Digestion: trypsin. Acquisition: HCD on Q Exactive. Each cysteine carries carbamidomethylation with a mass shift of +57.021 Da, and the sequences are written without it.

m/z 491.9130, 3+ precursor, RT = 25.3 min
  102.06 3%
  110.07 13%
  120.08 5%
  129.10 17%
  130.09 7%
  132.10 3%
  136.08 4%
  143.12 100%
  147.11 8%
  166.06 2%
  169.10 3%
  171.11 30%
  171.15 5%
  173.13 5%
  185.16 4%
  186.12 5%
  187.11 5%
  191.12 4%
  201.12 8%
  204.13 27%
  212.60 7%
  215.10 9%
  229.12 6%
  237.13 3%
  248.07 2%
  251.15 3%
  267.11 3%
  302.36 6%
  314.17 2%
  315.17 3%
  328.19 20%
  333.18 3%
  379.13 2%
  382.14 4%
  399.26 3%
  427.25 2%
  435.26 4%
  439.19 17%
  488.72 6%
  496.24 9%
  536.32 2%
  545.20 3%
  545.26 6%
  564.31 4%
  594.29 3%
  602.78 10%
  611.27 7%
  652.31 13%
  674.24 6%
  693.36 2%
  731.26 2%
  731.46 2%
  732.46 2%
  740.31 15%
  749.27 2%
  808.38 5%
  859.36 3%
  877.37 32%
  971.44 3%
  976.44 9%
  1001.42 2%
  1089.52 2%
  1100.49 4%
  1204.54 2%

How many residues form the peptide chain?
13 amino acid residues.

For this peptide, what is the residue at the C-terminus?
Lysine (K)

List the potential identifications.
AVVDLVHEDYEGK
How sure: firm

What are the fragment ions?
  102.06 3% Imm-E
  110.07 13% Imm-H
  120.08 5% none
  129.10 17% y1-H2O
  130.09 7% y1-NH3
  132.10 3% none
  136.08 4% Imm-Y
  143.12 100% a2
  147.11 8% y1
  166.06 2% none
  169.10 3% none
  171.11 30% b2
  171.15 5% none
  173.13 5% none
  185.16 4% none
  186.12 5% y2-H2O
  187.11 5% y2-NH3
  191.12 4% none
  201.12 8% internal DL-CO
  204.13 27% y2
  212.60 7% none
  215.10 9% internal VD
  229.12 6% internal DL
  237.13 3% internal VH
  248.07 2% none
  251.15 3% none
  267.11 3% internal HE
  302.36 6% none
  314.17 2% internal VVD
  315.17 3% y3-H2O
  328.19 20% internal VDL
  333.18 3% y3
  379.13 2% none
  382.14 4% internal HED
  399.26 3% none
  427.25 2% internal VVDL
  435.26 4% none
  439.19 17% y7^2
  488.72 6% y8^2
  496.24 9% y4
  536.32 2% none
  545.20 3% internal HEDY
  545.26 6% y9^2
  564.31 4% none
  594.29 3% none
  602.78 10% y10^2
  611.27 7% y5
  652.31 13% y11^2
  674.24 6% none
  693.36 2% none
  731.26 2% none
  731.46 2% none
  732.46 2% none
  740.31 15% y6
  749.27 2% none
  808.38 5% none
  859.36 3% y7-H2O
  877.37 32% y7
  971.44 3% none
  976.44 9% y8
  1001.42 2% none
  1089.52 2% y9
  1100.49 4% none
  1204.54 2% y10

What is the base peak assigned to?
m/z 143.12 is due to a2, that is, the first 2 residues (AV), charge 1+, minus CO.

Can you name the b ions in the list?
b2.

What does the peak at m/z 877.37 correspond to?
The signal at m/z 877.37 corresponds to y7, namely the last 7 residues (HEDYEGK), charge 1+.

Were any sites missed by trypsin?
The peptide contains none.